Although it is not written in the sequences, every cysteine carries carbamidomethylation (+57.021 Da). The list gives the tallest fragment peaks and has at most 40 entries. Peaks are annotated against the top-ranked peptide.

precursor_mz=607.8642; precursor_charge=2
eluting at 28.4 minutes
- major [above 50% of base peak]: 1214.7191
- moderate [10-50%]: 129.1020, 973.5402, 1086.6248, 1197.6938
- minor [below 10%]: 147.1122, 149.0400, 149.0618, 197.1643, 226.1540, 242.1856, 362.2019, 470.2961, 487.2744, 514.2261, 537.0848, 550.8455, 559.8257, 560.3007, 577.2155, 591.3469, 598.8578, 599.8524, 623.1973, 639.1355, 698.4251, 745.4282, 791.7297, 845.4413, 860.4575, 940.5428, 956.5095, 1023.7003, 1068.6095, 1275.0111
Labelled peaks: 129.10: y1-H2O | 147.11: y1 | 242.19: b2 | 362.20: y3 | 470.30: b4 | 487.27: y8^2 | 598.86: p-H2O^2 | 745.43: y6 | 860.46: y7 | 956.51: y8-NH3 | 973.54: y8 | 1068.61: b9 | 1086.62: y9 | 1214.72: p
Matches:
* KILDNRISQK [0.99]
Error: -0.3 ppm
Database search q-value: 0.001
Measured neutral mass: 1213.714 Da
Residues the ladder does not order: N5-I7, S8-Q9

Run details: The biological material was derived from Homo sapiens. The peptides went into the measurement without being digested by a protease. Run on Orbitrap Fusion Lumos.